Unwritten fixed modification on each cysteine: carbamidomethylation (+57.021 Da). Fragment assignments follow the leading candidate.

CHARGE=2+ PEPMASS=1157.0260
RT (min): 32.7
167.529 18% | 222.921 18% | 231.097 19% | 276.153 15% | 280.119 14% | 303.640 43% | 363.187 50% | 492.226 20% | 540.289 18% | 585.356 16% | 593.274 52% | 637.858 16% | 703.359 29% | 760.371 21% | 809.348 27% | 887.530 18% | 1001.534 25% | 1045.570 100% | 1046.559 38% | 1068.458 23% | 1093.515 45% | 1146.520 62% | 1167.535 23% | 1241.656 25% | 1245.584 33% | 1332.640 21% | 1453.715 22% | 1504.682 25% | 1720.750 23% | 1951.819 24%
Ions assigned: 276.153 -> y_2; 363.187 -> y_3; 492.226 -> y_4; 593.274 -> y_5; 809.348 -> y_7; 1068.458 -> y_10; 1167.535 -> y_11; 540.289 -> b_6; 703.359 -> b_7; 760.371 -> b_8; 1146.520 -> b_12; 1245.584 -> b_13; 1332.640 -> b_14; 1504.682 -> b_16; 1720.750 -> b_18; 231.097 -> int. ET
Hits: {"RTGGPAYGPSSDVSTASETESEK": "firm, 99%"}
Mods: none
Chemical formula: C94H149N27O41
Share of listed intensity explained: 52%
Bond coverage: 11 of 22
Protein's organism: Homo sapiens
Measured neutral mass: 2312.037 Da
Order not shown by the fragments: R1-A6, P9-D12, T15-A16, S17-E18, E22-K23

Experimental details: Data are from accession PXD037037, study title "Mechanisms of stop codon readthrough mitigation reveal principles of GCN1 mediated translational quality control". Organisms in this study: Caenorhabditis elegans and Homo sapiens. Enzyme: trypsin. The instrument in this experiment was Q Exactive HF; ions were fragmented by HCD.